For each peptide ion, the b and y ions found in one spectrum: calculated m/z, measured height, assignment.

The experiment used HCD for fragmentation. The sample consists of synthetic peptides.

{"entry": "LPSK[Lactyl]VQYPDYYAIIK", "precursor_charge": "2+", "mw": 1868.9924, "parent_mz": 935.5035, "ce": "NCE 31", "ms2": [[147.113,878,"y1"],[211.144,492,"b2"],[260.197,616,"y2"],[298.176,132,"b3"],[373.281,232,"y3"],[444.318,220,"y4"],[444.745,44,"b7 2+"],[491.766,32,"y8 2+"],[498.292,655,"b4"],[597.361,393,"b5"],[607.381,84,"y5"],[632.316,67,"b10 2+"],[637.327,41,"y10 2+"],[713.848,51,"b11 2+"],[725.419,548,"b6"],[749.367,79,"b12 2+"],[770.445,175,"y6"],[805.909,15,"b13 2+"],[830.435,55,"y13 2+"],[878.961,228,"y14 2+"],[885.472,102,"y7"],[888.483,286,"b7"],[982.524,999,"y8"],[1100.562,325,"b9"],[1145.588,527,"y9"],[1263.626,336,"b10"],[1273.646,639,"y10"],[1372.715,354,"y11"],[1497.726,112,"b12"],[1572.831,47,"y12"],[1610.810,77,"b13"],[1659.863,67,"y13"],[1756.916,31,"y14"]]}

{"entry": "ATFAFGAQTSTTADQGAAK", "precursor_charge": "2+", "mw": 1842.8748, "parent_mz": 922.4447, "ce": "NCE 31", "ms2": [[147.113,323,"y1"],[173.092,179,"b2"],[218.150,157,"y2"],[289.187,43,"y3"],[320.160,895,"b3"],[346.208,542,"y4"],[391.198,800,"b4"],[474.267,736,"y5"],[475.233,259,"y10 2+"],[538.266,121,"b5"],[589.294,262,"y6"],[595.287,57,"b6"],[625.305,17,"y13 2+"],[660.331,334,"y7"],[666.325,85,"b7"],[727.350,44,"y15 2+"],[761.379,310,"y8"],[794.383,69,"b8"],[862.427,262,"y9"],[895.431,51,"b9"],[949.458,696,"y10"],[1050.506,999,"y11"],[1178.565,466,"y12"],[1249.602,311,"y13"],[1306.623,854,"y14"],[1453.692,325,"y15"],[1498.681,27,"b15"],[1524.729,67,"y16"],[1671.797,50,"y17"]]}

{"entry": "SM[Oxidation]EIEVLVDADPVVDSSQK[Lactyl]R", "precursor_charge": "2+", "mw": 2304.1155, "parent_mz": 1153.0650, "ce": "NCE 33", "ms2": [[175.119,68,"y1"],[235.075,193,"b2"],[364.117,304,"b3"],[375.235,22,"y2"],[477.201,125,"b4"],[503.294,24,"y3"],[590.326,24,"y4"],[606.244,118,"b5"],[677.358,328,"y5"],[705.312,79,"b6"],[792.385,93,"y6"],[818.396,43,"b7"],[891.453,71,"y7"],[990.521,15,"y8"],[1087.574,999,"y9"],[1202.601,83,"y10"],[1273.638,201,"y11"],[1388.665,266,"y12"],[1487.734,200,"y13"],[1600.818,198,"y14"],[1699.886,56,"y15"],[1828.929,48,"y16"]]}

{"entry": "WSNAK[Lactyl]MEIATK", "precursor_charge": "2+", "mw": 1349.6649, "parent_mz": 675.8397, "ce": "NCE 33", "ms2": [[147.113,369,"y1"],[248.160,472,"y2"],[274.119,306,"b2"],[319.198,697,"y3"],[388.162,111,"b3"],[432.282,427,"y4"],[446.744,52,"y7 2+"],[459.199,175,"b4"],[460.203,28,"b7 2+"],[482.263,35,"y8 2+"],[561.324,426,"y5"],[659.315,95,"b5"],[692.365,986,"y6"],[892.481,798,"y7"],[963.518,547,"y8"],[1077.561,763,"y9"],[1164.593,999,"y10"]]}

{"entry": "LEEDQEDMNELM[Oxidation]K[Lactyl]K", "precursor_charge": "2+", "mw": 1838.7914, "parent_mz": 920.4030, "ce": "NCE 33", "ms2": [[147.113,251,"y1"],[243.134,999,"b2"],[347.229,741,"y2"],[372.177,107,"b3"],[487.203,164,"b4"],[494.264,687,"y3"],[607.348,448,"y4"],[736.391,221,"y5"],[850.434,462,"y6"],[981.474,447,"y7"],[1096.501,663,"y8"],[1225.544,380,"y9"],[1468.629,179,"y11"],[1597.672,178,"y12"]]}

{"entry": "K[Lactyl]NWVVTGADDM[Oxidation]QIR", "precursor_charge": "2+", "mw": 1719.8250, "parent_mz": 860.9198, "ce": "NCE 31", "ms2": [[175.119,130,"y1"],[288.203,39,"y2"],[315.166,999,"b2"],[416.262,26,"y3"],[501.246,936,"b3"],[511.732,11,"y9 2+"],[522.261,7,"b9 2+"],[563.297,55,"y4"],[600.314,304,"b4"],[653.293,10,"b11 2+"],[678.324,62,"y5"],[699.382,48,"b5"],[793.351,124,"y6"],[800.430,97,"b6"],[864.388,38,"y7"],[921.409,201,"y8"],[928.489,6,"b8"],[1022.457,400,"y9"],[1121.526,624,"y10"],[1220.594,162,"y11"],[1406.673,66,"y12"]]}

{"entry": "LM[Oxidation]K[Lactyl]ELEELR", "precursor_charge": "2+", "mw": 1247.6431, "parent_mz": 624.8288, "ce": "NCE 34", "ms2": [[175.119,731,"y1"],[261.127,141,"b2"],[288.203,525,"y2"],[417.246,137,"y3"],[461.243,108,"b3"],[546.288,160,"y4"],[568.287,97,"y8 2+"],[659.372,441,"y5"],[788.415,533,"y6"],[988.531,999,"y7"],[1135.566,85,"y8"]]}

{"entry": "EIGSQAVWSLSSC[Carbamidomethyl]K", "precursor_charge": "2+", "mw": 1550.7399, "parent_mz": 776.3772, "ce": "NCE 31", "ms2": [[147.113,175,"y1"],[243.134,464,"b2"],[300.155,911,"b3"],[307.143,192,"y2"],[387.187,64,"b4"],[394.175,181,"y3"],[481.208,367,"y4"],[519.258,33,"y9 2+"],[586.283,135,"b6"],[594.292,249,"y5"],[626.803,12,"y11 2+"],[655.314,26,"y12 2+"],[681.324,478,"y6"],[685.352,37,"b7"],[867.403,999,"y7"],[871.431,75,"b8"],[958.463,18,"b9"],[966.471,318,"y8"],[1037.508,340,"y9"],[1165.567,23,"y10"],[1252.599,110,"y11"],[1309.620,158,"y12"]]}